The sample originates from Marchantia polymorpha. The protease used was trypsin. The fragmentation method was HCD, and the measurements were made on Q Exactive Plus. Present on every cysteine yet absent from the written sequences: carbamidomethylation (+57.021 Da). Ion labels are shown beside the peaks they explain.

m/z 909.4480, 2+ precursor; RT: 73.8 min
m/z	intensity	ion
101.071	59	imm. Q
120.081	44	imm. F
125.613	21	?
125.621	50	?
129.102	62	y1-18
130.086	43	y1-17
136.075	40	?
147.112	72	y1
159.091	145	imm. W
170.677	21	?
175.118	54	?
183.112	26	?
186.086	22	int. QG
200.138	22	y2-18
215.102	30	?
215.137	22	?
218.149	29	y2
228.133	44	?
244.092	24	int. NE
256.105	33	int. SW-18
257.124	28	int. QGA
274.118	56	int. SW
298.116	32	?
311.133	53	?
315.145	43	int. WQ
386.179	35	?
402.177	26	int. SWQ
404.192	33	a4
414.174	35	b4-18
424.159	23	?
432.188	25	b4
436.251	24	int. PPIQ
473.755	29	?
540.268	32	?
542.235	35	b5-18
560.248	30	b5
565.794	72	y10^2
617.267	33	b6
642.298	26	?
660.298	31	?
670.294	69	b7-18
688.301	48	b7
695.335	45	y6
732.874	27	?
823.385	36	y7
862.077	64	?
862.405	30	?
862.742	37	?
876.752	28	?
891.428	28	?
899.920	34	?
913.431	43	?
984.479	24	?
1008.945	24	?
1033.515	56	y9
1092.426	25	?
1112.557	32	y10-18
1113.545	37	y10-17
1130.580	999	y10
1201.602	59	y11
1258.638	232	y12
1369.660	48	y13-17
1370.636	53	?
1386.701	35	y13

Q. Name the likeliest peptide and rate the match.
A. ASSWQGAPPIQSFNEAK, very high

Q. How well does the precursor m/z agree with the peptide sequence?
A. Against the calculated m/z of 909.4445, the error is +3.9 ppm.

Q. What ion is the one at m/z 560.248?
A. m/z 560.248 is assigned as b5, that is, the first 5 residues (ASSWQ), charge 1+.

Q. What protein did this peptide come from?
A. Uncharacterized protein (AXG93_2956s1200, A0A176WAR6), residues 152 to 168 (not unique: other genes encoding it, 1).